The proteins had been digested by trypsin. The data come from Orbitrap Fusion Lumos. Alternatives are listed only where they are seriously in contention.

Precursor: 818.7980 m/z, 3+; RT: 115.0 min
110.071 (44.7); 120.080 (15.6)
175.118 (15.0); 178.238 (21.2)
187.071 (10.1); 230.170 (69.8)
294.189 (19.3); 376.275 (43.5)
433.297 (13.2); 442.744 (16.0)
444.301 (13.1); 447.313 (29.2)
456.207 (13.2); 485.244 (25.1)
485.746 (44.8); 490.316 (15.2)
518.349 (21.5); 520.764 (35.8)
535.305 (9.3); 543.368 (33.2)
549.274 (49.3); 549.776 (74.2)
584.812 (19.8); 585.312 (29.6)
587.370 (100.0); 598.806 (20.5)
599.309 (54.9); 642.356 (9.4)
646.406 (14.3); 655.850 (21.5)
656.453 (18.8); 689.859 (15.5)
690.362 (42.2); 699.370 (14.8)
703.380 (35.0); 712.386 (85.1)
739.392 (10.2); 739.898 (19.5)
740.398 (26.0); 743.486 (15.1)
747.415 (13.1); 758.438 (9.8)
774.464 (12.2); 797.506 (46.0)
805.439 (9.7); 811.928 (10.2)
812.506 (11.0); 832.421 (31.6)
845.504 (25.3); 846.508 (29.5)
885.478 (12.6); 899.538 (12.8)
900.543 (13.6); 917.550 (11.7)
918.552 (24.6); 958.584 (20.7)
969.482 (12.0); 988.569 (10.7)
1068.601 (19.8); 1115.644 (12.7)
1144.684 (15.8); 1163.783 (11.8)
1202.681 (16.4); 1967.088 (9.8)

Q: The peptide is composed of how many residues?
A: A total of 20 residues.

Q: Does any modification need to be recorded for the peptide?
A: Yes. Modification list: a TMT 6/10/11-plex tag on the N-terminus and a TMT 6/10/11-plex tag on K20.

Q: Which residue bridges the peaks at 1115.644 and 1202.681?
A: The difference is 87.037, which corresponds to serine (S), residue mass 87.032.

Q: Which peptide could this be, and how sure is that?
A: [+229.1629]-TLVLSSSPTSPTQEPLPGGK[+229.1629] (0.99)

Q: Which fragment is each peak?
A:
587.370,y4
712.386,y12-NH3++
230.170,whole tag
797.506,y6
376.275,y1
543.368,b3
294.189,y4++
656.453,b4
1202.681,b10
490.316,y3
743.486,b5
900.543,b7-H2O M+1
433.297,y2
456.207,internal PTQE
444.301,b2
899.538,b7-H2O
1115.644,b9
917.550,b7
812.506,b6-H2O
Likely also present: [+229.1629]-GTLSDEHAGVISVLAQQAAK[+229.1629]/3 at m/z 818.46, with y2 447.313, y3 518.349, y4 646.406, b5 703.380, y5 774.464, b6 832.421, y6 845.504, y7 958.584, b7 969.482, y9 1144.684